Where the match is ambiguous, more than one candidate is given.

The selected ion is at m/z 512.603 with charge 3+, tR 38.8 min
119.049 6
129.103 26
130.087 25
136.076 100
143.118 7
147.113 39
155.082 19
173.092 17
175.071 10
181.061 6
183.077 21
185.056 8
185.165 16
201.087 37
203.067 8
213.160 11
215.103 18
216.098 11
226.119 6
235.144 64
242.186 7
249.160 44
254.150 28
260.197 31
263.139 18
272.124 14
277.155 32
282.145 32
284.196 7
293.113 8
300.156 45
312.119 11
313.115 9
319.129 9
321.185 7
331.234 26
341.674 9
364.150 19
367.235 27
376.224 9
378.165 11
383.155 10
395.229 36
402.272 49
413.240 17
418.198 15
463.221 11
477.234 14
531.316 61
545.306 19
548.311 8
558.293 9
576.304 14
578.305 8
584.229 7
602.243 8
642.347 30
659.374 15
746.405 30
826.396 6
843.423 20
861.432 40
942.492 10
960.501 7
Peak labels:
y1 +K 147.11
y2 +L 260.20
y3 +A 331.23
y4 +A 402.27
y5 +E 531.32
y6 +Q 659.37
y7 +S 746.41
y8 +D 861.43
y9 +V 960.50
b2 +EA 201.09
b3 +V 300.16
b4 +L 413.24
b5 +Y 576.30
y1-18 129.10
y1-17 130.09
y2-18 242.19
y6-17 642.35
y6-18^2+ 321.19
y8-18 843.42
y9-18 942.49
b2-18 183.08
b3-18 282.15
b4-18 395.23
b5-18 558.29
a2 173.09
a5 548.31
DS-28 internal 175.07
DS-18 internal 185.06
VL-28 internal 185.17
DS internal 203.07
VL internal 213.16
VD internal 215.10
SQ internal 216.10
YV-28 internal 235.14
LY-28 internal 249.16
YV internal 263.14
EAA internal 272.12
LY internal 277.16
AVL internal 284.20
VLY internal 376.22
YVD internal 378.17
Imm-Y 136.08
Proposed sequence: EAVLYVDSQEAALK
How sure: very high, 99%
Explained intensity: 80%
Cleavages seen: 12 of 13
Precursor neutral mass: 1534.787 Da
Order not fixed by the main ion series: E1-A2

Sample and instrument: Source species: Homo sapiens. Digestion of the proteins employed trypsin. Fragmentation used: HCD.